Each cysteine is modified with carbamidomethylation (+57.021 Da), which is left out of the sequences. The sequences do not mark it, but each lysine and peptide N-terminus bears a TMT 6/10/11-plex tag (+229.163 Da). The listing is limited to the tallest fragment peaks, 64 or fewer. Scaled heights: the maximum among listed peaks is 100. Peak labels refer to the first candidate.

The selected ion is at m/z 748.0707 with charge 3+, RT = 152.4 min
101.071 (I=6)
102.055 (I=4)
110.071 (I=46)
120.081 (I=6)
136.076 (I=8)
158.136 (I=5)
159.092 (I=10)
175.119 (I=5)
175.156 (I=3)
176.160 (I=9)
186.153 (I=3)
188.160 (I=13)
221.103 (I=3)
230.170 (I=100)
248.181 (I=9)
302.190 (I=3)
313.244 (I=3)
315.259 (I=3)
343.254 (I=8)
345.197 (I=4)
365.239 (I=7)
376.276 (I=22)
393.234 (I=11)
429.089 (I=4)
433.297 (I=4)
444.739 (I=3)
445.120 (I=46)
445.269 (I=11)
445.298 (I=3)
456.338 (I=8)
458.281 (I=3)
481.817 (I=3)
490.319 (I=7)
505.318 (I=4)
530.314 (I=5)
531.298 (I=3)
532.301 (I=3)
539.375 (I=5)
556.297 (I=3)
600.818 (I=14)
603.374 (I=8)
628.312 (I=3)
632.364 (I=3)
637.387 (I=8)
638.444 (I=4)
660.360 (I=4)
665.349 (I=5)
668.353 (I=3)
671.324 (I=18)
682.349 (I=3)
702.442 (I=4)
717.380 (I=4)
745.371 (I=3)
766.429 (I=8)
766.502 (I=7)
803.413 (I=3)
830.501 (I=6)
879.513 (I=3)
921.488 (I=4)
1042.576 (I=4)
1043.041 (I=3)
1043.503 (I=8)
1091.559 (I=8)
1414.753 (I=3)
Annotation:
| m/z | ion |
|---|---|
| 376.276 | y1 |
| 490.319 | y2 |
| 637.387 | y3 |
| 766.429 | y4 |
| 879.513 | y5 |
| 1042.576 | y6 |
| 393.234 | b1 |
| 556.297 | b2 |
| 671.324 | b3 |
| 600.818 | b6 2+ |
| 682.349 | b7 2+ |
| 803.413 | b9 2+ |
| 365.239 | a1 |
| 530.314 | internal DGK |
| 102.055 | imm. E |
| 120.081 | imm. F |
| 136.076 | imm. Y |
| 230.170 | whole tag |
Putative peptide: YYDGKDYIEFNK
Estimated confidence: confident, 99%
Mods: only the fixed ones | Formula: C97[13C]12H159N18[15N]3O29 | Calculated mass: 2241.1926 Da | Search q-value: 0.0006 | Protein's organism: Homo sapiens | Residues the ladder does not order: G4-D6

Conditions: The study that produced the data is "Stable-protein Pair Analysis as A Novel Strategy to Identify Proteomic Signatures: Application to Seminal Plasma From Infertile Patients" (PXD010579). Source species: Homo sapiens. The sample: material: seminal plasma. Proteolytic enzyme: trypsin. Fragmentation: HCD; instrument: LTQ Orbitrap Velos.